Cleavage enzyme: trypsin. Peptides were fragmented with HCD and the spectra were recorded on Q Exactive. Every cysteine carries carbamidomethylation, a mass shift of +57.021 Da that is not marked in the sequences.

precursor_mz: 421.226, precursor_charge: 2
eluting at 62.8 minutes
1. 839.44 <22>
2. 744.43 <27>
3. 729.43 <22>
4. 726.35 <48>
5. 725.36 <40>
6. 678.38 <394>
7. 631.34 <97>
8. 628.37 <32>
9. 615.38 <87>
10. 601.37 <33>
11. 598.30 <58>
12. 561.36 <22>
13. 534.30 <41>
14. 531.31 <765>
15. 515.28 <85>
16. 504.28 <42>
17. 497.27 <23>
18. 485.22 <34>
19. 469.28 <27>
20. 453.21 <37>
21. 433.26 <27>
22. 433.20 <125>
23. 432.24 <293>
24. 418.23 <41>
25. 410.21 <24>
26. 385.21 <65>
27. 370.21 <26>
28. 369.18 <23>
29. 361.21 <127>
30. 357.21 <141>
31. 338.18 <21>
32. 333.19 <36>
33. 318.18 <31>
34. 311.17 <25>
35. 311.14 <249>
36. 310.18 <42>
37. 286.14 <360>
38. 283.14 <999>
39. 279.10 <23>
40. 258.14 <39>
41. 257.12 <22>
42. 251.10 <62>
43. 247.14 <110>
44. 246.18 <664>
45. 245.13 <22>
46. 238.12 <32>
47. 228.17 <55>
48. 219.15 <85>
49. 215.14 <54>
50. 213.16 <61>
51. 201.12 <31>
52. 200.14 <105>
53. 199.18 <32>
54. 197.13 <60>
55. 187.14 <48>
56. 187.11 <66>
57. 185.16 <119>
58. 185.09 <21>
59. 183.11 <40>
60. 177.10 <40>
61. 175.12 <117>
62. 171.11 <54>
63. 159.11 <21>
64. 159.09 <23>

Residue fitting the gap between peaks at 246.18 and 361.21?
Measured gap 115.03 versus residue mass 115.03: a match to aspartate (D).

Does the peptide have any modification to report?
No modifications to list.

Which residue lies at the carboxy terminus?
Lysine (K).

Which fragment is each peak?
246.18	y2 +VK
361.21	y3 +D
432.24	y4 +A
531.31	y5 +V
678.38	y6 +F
311.14	b2 +YF
410.21	b3 +V
228.17	y2-H2O
283.14	a2
171.11	internal-VA
219.15	internal-FV-CO
247.14	internal-FV
286.14	internal-VAD
318.18	internal-FVA
385.21	internal-VADV

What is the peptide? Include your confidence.
* YFVADVK - 99%

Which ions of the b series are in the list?
b2 and b3.

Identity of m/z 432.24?
Peak at m/z 432.24, assigned y4: the last 4 residues (ADVK), charge 1+.